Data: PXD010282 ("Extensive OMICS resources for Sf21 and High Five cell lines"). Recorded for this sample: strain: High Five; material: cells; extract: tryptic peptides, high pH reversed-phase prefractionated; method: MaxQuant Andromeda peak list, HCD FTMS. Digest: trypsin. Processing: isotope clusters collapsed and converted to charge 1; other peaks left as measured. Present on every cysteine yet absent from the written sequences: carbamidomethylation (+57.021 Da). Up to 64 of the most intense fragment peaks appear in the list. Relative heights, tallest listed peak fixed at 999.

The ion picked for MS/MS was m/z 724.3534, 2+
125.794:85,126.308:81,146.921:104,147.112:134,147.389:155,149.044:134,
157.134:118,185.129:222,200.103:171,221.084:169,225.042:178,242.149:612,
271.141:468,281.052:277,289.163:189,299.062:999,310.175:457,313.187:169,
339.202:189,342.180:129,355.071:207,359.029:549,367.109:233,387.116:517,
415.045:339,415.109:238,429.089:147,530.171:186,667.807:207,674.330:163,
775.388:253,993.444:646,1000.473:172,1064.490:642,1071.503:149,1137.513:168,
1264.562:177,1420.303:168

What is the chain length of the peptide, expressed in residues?
14 residues in total.

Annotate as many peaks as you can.
y1 at 147.112, y5 at 674.330, y6 at 775.388, y8 at 993.444, y9 at 1064.490, y13(2+) at 667.807, b2 at 185.129, b3 at 242.149, b4 at 313.187, a2 at 157.134, internal AGA at 200.103, internal AGAA at 271.141

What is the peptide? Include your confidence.
LAGAAAAM(+15.99)THFQDK, 0.99

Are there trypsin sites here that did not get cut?
None were missed.